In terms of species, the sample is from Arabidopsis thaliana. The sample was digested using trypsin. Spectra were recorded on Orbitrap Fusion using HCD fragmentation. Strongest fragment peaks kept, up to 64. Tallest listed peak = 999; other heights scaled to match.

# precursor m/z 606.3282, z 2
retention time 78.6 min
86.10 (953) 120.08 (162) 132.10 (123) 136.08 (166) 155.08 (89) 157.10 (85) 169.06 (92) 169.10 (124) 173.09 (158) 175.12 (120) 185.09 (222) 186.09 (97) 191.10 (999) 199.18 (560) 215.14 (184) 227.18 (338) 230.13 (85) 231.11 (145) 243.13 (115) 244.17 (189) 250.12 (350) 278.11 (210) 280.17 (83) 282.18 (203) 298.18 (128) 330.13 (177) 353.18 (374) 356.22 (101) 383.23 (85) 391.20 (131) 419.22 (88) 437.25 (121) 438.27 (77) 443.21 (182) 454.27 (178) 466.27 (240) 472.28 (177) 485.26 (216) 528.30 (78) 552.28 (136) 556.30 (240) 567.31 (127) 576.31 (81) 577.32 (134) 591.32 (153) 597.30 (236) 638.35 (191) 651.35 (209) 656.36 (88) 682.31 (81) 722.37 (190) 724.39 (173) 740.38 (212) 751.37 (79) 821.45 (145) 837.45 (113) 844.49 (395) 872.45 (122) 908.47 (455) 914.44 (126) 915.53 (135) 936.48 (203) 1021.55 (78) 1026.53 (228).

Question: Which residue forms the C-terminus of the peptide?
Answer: Alanine, symbol A.

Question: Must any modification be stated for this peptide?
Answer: None.

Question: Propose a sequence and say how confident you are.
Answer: LLEEAPSPALTA
P(correct): 99%
Could also be: none found

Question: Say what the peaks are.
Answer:
ion	m/z
imm L/I	86.10
internal-PS-CO	157.10
internal-AP	169.10
y2-H2O	173.09
internal-PS	185.09
y2	191.10
a2	199.18
internal-LT	215.14
b2	227.18
internal-LE	243.13
internal-PAL	282.18
internal-EEA	330.13
internal-APSP	353.18
b3	356.22
internal-PALT	383.23
internal-LEEA	443.21
y5-H2O	454.27
internal-PSPAL	466.27
y5	472.28
b4	485.26
a5	528.30
b5	556.30
internal-PSPALT	567.31
y7-H2O	638.35
y7	656.36
b7-H2O	722.37
b7	740.38
b8	837.45
b9	908.47
b10	1021.55

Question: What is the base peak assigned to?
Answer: m/z 191.10 corresponds to y2, i.e. the last 2 residues (TA), charge 1+.